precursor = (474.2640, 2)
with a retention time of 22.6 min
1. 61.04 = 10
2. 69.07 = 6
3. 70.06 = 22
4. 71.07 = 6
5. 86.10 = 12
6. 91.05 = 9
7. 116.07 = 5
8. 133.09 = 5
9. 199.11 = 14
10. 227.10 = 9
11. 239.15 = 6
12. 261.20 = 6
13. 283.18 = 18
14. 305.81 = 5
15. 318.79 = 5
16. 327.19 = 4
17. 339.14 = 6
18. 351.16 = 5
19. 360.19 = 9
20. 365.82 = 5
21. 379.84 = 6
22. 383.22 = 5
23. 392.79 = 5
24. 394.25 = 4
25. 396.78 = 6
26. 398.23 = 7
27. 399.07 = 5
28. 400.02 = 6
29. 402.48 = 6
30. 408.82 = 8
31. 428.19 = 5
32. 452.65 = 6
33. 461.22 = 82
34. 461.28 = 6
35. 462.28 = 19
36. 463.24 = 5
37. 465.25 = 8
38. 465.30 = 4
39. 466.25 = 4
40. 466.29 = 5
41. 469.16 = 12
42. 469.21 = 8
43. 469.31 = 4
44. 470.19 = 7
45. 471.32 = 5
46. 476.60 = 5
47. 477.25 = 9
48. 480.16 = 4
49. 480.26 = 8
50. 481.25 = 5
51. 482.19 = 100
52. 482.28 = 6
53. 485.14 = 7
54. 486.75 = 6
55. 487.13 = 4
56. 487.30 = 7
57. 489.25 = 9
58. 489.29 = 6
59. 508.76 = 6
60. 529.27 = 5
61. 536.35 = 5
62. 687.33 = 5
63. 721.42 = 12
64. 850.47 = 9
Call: no confident match

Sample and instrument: Protein digestion was performed with trypsin. Precursors were fragmented using CID.